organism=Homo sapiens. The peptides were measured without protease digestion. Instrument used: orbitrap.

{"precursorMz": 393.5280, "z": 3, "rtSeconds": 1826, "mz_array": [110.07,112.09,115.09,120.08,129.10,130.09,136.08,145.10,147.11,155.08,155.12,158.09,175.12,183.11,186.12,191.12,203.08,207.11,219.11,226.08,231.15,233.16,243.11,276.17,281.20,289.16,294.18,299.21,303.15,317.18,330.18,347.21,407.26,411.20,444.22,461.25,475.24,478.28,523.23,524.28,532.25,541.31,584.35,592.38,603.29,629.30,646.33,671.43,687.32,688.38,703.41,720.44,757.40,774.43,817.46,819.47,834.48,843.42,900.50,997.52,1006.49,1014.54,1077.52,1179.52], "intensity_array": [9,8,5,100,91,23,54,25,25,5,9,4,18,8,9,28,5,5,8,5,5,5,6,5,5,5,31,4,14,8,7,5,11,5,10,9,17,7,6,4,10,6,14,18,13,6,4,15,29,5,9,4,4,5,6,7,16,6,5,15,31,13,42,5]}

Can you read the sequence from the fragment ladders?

At charge 3+, a precursor m/z of 393.5280 gives a neutral mass of 1177.562 Da.

Here is the y series, read from the C-terminus and starting from water plus a proton (19.018):
y1 175.12: +156.10 = R
y2 289.16: +114.04 = N
y3 475.24: +186.08 = W
y5 687.32: +212.08 = a mass that would fit D + P
y6 843.42: +156.10 = R
y7 1006.49: +163.07 = Y
y8 1077.52: +71.03 = A
End of the y ladder to MH+: 101.05 = T

These singly charged ions give only part of the sequence: TAYR<212.08>WNR.

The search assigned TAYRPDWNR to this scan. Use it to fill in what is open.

The gap of 212.08 is PD, calculated 212.080.
The peptide's calculated mass is 1177.563 Da.

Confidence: 99%
Fragment assignments: 175.12 is y(1), 289.16 is y(2), 475.24 is y(3), 687.32 is y(5), 843.42 is y(6), 1006.49 is y(7), 1077.52 is y(8), 158.09 is y(1)-NH3, 155.08 is b(2)-H2O, 145.10 is a(2), 532.25 is YRPD internal, 112.09 is imm. R-NH3, 136.08 is imm. Y
Likely also present: KAFNQGKIFK (3+, m/z 394.23): 147.11 is y(1), 294.18 is y(2), 347.21 is b(3), 407.26 is y(3), 461.25 is b(4), 592.38 is y(5), 646.33 is b(6), 720.44 is y(6), 774.43 is b(7), 834.48 is y(7)